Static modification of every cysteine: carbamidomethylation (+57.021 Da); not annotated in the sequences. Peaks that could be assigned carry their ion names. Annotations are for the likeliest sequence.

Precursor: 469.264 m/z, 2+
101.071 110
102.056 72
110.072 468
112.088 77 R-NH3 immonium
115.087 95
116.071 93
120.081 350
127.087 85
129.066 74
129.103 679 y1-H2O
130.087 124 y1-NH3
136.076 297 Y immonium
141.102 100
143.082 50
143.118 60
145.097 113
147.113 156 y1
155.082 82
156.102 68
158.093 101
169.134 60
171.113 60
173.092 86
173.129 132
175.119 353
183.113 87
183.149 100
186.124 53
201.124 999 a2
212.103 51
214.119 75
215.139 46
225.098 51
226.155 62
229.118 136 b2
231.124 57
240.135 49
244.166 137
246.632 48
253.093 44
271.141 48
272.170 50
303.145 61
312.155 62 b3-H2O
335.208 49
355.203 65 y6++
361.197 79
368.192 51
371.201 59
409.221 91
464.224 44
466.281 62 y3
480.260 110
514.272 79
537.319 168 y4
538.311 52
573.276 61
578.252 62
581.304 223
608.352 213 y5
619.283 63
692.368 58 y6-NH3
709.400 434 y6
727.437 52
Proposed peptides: {"DITAAYRK": "probable, 90%"}
Mods: none
Formula: C41H68N12O13
Calculated mass: 936.5029 Da
Explained intensity: 43%
Bond coverage: 5 of 7
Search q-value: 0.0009
From protein: 6-phosphogluconate dehydrogenase, decarboxylating (ppm-2, Q7SFZ4)

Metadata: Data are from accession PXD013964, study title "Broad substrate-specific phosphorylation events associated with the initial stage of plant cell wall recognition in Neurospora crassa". Biological source: Neurospora crassa. Experimental condition: strain: FGSC 2489; genotype: wild type; medium: Vogel's salts, pre-grown on 2% sucrose; treatment: D-galacturonic acid + L-rhamnose; dose: 1 mM each; time: 2 minute. The protease here was trypsin. Data were collected on Q Exactive.